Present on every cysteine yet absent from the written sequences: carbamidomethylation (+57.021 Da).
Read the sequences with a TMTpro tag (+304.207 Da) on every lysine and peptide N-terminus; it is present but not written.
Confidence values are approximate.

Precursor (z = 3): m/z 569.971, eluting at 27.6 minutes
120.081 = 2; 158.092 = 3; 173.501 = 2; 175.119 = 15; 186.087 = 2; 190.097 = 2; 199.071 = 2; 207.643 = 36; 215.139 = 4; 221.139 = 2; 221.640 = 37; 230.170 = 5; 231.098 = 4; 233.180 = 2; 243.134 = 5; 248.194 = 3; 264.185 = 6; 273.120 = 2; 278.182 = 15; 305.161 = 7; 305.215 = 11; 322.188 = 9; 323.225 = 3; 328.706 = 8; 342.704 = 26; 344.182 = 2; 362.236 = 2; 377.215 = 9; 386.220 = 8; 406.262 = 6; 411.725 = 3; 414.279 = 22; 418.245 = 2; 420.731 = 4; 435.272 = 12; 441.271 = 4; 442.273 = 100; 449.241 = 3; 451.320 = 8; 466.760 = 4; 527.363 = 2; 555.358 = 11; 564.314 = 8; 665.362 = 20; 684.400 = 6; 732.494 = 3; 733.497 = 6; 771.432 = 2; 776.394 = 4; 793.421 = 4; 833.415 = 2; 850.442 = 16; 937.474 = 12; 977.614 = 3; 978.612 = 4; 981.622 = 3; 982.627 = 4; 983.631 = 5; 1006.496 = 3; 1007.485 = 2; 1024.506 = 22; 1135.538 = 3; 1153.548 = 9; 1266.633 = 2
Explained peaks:
120.081,immonium F
158.092,y1-NH3+
175.119,y1+
186.087,internal-GQ
215.139,internal-LE-CO
221.640,b1++
231.098,internal-TE
243.134,internal-LE
273.120,internal-SGQ
278.182,b2++
305.161,y2-NH3+
305.215,tag ion
322.188,y2+
342.704,b3++
344.182,internal-TEI
377.215,b4-H2O++
386.220,b4++
414.279,a1+
418.245,y3-NH3+
420.731,b5-H2O++
435.272,y3+
442.273,b1+
449.241,b6-H2O++
527.363,a2+
555.358,b2+
564.314,y4+
665.362,y5+
684.400,b3+
771.432,b4+
776.394,y6-NH3+
793.421,y6+
833.415,y7-NH3+
850.442,y7+
937.474,y8+
1006.496,y9-H2O+
1007.485,y9-NH3+
1024.506,y9+
1135.538,y10-H2O+
1153.548,y10+
1266.633,y11+
ID: HLESSGQTEIFR
Confidence: very high, 99%
Mods: only the fixed ones | Chemical formula: C68[13C]7H119N19[15N]2O24 | Intensity explained: 78% | Backbone bonds with an ion: 11 of 11 | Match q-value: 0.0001 | Order not fixed by the main ion series: none

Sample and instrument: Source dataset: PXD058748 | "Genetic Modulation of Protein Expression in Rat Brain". Organism of origin: Rattus norvegicus. Sample conditions: material: whole brain. Proteolysis was carried out with trypsin. Precursors were fragmented using HCD; instrument: Orbitrap Fusion.